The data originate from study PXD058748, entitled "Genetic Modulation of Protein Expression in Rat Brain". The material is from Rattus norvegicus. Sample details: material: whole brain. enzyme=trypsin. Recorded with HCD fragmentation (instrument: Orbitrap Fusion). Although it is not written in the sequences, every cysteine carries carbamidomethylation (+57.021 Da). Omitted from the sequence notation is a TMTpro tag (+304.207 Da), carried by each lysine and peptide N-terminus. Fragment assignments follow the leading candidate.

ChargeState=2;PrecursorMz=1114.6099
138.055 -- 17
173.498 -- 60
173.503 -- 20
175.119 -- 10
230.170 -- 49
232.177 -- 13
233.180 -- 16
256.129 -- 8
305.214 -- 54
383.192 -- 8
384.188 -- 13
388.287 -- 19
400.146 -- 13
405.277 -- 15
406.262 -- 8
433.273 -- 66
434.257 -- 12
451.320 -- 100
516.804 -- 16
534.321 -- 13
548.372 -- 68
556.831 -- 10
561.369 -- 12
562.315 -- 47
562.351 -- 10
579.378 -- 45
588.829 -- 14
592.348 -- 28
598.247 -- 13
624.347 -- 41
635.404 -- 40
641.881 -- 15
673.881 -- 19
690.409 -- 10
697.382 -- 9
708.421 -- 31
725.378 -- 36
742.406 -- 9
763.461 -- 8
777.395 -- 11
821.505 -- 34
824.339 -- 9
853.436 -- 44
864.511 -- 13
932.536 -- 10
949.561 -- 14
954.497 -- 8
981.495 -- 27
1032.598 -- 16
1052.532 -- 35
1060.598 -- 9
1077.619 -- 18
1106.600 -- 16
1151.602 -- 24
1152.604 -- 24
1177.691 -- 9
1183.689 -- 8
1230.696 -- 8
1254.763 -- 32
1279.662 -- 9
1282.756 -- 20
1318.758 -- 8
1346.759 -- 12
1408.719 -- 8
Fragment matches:
451.320	y1
579.378	y2
708.421	y3
821.505	y4
949.561	y5
1077.619	y6
433.273	b1
562.315	b2
725.378	b3
853.436	b4
981.495	b5
1052.532	b6
1151.602	b7
1279.662	b8
561.369	y2-18
562.351	y2-17
690.409	y3-18
932.536	y5-17
1060.598	y6-17
1230.696	y8-17
405.277	a1
534.321	a2
697.382	a3
305.214	cleaved tag
1152.604	b7+i
Assignment: QEYQQAVQQLEQK
Estimated confidence: 0.99
Modifications: only the fixed ones
Theoretical neutral mass: 2227.2094 Da
Error: -1.9 ppm
Share of listed intensity explained: 50%
Bonds covered: 12 of 12
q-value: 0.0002
Protein's organism: Rattus norvegicus
Neutral mass: 2227.205 Da
Order not shown by the fragments: none